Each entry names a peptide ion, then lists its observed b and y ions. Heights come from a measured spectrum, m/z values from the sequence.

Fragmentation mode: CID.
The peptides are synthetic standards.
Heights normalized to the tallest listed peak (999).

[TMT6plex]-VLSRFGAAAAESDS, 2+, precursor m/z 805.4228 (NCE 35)
329.239; 20 b1
437.151; 10 y4
442.323; 20 b2
480.795; 10 b7 2+
508.189; 40 y5
516.314; 20 b8 2+
529.355; 10 b3
551.832; 70 b9 2+
587.351; 70 b10 2+
651.872; 290 b11 2+
685.456; 20 b4
695.388; 100 b12 2+
752.901; 999 b13 2+
778.321; 10 y9
832.524; 10 b5
960.583; 20 b7
1031.620; 20 b8
1102.657; 20 b9
1168.523; 30 y12
1173.694; 20 b10
1281.607; 50 y13
1302.737; 10 b11

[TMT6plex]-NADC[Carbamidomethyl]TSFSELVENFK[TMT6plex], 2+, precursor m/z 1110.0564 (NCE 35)
344.213; 120 b1
376.276; 270 y1
415.250; 80 b2
523.344; 290 y2
530.277; 999 b3
637.387; 519 y3
690.308; 160 b4
765.406; 40 y11 2+
766.430; 619 y4
791.356; 210 b5
865.498; 380 y5
878.388; 220 b6
978.582; 420 y6
1025.456; 250 b7
1112.488; 50 b8
1194.657; 470 y8
1241.531; 400 b9
1341.725; 170 y9
1354.615; 480 b10
1428.757; 270 y10
1453.683; 470 b11
1529.805; 140 y11
1582.726; 280 b12
1689.836; 659 y12
1696.769; 120 b13
1804.862; 110 y13
1843.837; 110 b14
1875.900; 100 y14

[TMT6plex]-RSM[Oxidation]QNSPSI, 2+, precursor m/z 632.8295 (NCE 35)
219.134; 31 y2
316.187; 578 y3
374.702; 250 b4 2+
386.271; 172 b1
403.219; 187 y4
431.724; 172 b5 2+
473.303; 125 b2
475.240; 578 b6 2+
517.262; 250 y5
523.766; 203 b7 2+
567.282; 999 b8 2+
620.339; 94 b3
748.397; 94 b4
792.356; 47 y7
862.440; 109 b5
879.388; 94 y8
949.472; 484 b6
1046.525; 47 b7

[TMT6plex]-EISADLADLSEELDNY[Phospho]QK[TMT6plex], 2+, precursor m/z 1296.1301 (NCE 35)
376.276; 80 y1
472.297; 140 b2
504.334; 50 y2
559.329; 120 b3
630.366; 100 b4
717.821; 50 y9 2+
745.393; 789 b5
747.364; 90 y3
774.363; 40 y10 2+
858.477; 260 b6
861.407; 669 y4
867.395; 10 y12 2+
923.937; 30 y13 2+
929.514; 330 b7
976.434; 240 y5
1016.969; 80 y15 2+
1044.541; 999 b8
1060.485; 50 y16 2+
1089.518; 270 y6
1117.027; 80 y17 2+
1157.625; 360 b9
1218.561; 290 y7
1244.657; 210 b10
1347.603; 50 y8
1373.700; 180 b11
1434.635; 340 y9
1502.742; 180 b12
1547.719; 619 y10
1615.826; 140 b13
1662.746; 260 y11
1730.853; 410 b14
1733.783; 120 y12
1844.896; 50 b15
1846.867; 340 y13
1961.894; 40 y14

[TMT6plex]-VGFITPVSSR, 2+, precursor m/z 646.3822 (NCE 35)
262.151; 30 y2
329.239; 310 b1
349.183; 40 y3
386.260; 180 b2
448.251; 20 y4
533.328; 729 b3
545.304; 320 y5
747.460; 789 b5
759.436; 300 y7
844.513; 20 b6
906.504; 180 y8
943.581; 260 b7
963.526; 999 y9
1030.613; 90 b8
1117.646; 220 b9

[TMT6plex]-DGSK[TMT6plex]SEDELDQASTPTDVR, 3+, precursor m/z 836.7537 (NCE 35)
274.187; 250 y2
345.197; 80 b1
402.219; 10 b2
423.719; 10 y8 2+
467.274; 20 b5 2+
489.251; 20 b3
531.795; 60 b6 2+
587.315; 110 y5
589.309; 739 b7 2+
653.830; 160 b8 2+
666.326; 30 y12 2+
688.362; 50 y6
710.372; 150 b9 2+
723.839; 10 y13 2+
767.885; 609 b10 2+
775.394; 120 y7
788.360; 20 y14 2+
846.432; 40 y8
867.433; 210 b12 2+
910.949; 120 b13 2+
933.541; 20 b5
961.473; 150 b14 2+
974.490; 220 y9
1010.000; 10 b15 2+
1010.505; 10 y16 2+
1054.021; 20 y17 2+
1060.523; 20 b16 2+
1062.583; 10 b6
1082.532; 150 y18 2+
1089.517; 60 y10
1118.037; 999 b17 2+
1167.571; 50 b18 2+
1177.610; 180 b7
1202.601; 40 y11
1306.653; 10 b8
1331.644; 120 y12
1446.671; 20 y13
1534.764; 40 b10

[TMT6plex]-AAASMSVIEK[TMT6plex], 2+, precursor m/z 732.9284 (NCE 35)
301.207; 420 b1
372.244; 569 b2
376.276; 769 y1
443.282; 490 b3
505.318; 699 y2
511.791; 80 y7 2+
530.314; 619 b4
547.310; 10 y8 2+
618.402; 999 y3
661.354; 450 b5
717.471; 470 y4
748.386; 500 b6
804.503; 869 y5
847.455; 519 b7
935.543; 470 y6
960.539; 549 b8
1022.575; 799 y7
1089.581; 689 b9
1093.612; 519 y8
1164.650; 549 y9

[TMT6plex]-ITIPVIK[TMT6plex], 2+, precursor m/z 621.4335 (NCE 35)
343.254; 160 b1
376.276; 150 y1
444.302; 230 b2
489.360; 110 y2
557.386; 480 b3
588.428; 30 y3
685.481; 999 y4
753.507; 60 b5
798.565; 100 y5
866.591; 70 b6
899.613; 250 y6

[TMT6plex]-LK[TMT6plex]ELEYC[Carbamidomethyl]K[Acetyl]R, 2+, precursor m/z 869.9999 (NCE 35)
343.254; 110 b1
345.224; 70 y2
471.823; 30 b4 2+
505.255; 90 y3
536.344; 130 b5 2+
617.876; 90 b6 2+
668.318; 999 y4
697.891; 160 b7 2+
698.876; 300 y8 2+
700.512; 310 b2
782.944; 509 b8 2+
797.361; 170 y5
829.555; 609 b3
910.445; 559 y6
942.639; 220 b4
1039.488; 260 y7
1071.681; 989 b5
1234.745; 220 b6
1394.775; 90 b7
1396.746; 260 y8
1564.881; 270 b8

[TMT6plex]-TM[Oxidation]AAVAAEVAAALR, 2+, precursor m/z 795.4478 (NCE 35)
288.203; 82 y2
331.218; 315 b1
359.240; 55 y3
400.735; 68 y8 2+
430.277; 96 y4
436.253; 27 y9 2+
478.253; 123 b2
501.314; 192 y5
521.306; 82 y11 2+
549.290; 410 b3
556.825; 82 y12 2+
600.383; 657 y6
620.328; 329 b4
630.342; 246 y13 2+
719.396; 684 b5
729.425; 315 y7
790.433; 27 b6
800.462; 246 y8
861.470; 137 b7
871.500; 999 y9
970.568; 630 y10
990.513; 438 b8
1041.605; 534 y11
1089.581; 219 b9
1112.642; 452 y12
1160.618; 150 b10
1231.655; 137 b11
1259.678; 219 y13
1302.693; 192 b12
1415.777; 219 b13

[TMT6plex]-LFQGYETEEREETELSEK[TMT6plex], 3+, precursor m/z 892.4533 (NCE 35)
343.254; 170 b1
376.276; 310 y1
417.742; 10 y5 2+
490.323; 130 b2
505.318; 110 y2
592.350; 290 y3
597.309; 20 y8 2+
618.381; 160 b3
675.403; 440 b4
705.434; 330 y4
739.880; 999 y10 2+
741.875; 180 b10 2+
804.402; 60 y11 2+
806.396; 140 b11 2+
834.477; 140 y5
838.466; 390 b5
854.926; 390 y12 2+
870.918; 779 b12 2+
919.447; 70 y13 2+
921.441; 60 b13 2+
935.525; 290 y6
967.509; 310 b6
985.963; 270 b14 2+
1000.979; 40 y14 2+
1029.489; 320 y15 2+
1042.505; 90 b15 2+
1064.567; 70 y7
1068.556; 110 b7
1086.021; 90 b16 2+
1093.519; 160 y16 2+
1150.542; 320 b17 2+
1167.053; 430 y17 2+
1193.610; 90 y8
1197.599; 380 b8
1326.641; 180 b9
1349.711; 20 y9
1478.754; 10 y10
1970.918; 20 b14

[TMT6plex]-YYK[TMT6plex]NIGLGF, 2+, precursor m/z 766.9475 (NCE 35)
393.213; 90 y4
506.297; 20 y5
514.302; 250 b4 2+
556.297; 300 b2
570.834; 579 y8 2+
599.355; 579 b6 2+
620.340; 30 y6
655.897; 999 b7 2+
684.408; 829 b8 2+
913.555; 40 b3
977.598; 60 y7
1027.598; 70 b4
1140.682; 150 b5
1197.703; 20 b6

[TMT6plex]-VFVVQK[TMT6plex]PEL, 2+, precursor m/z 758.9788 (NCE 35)
329.239; 220 b1
358.197; 40 y3
476.307; 270 b2
575.375; 310 b3
580.384; 999 b6 2+
628.910; 30 b7 2+
674.444; 250 b4
693.431; 500 b8 2+
715.455; 210 y4
802.502; 200 b5
843.514; 200 y5
942.582; 340 y6
1041.651; 200 y7
1159.760; 100 b6
1188.719; 490 y8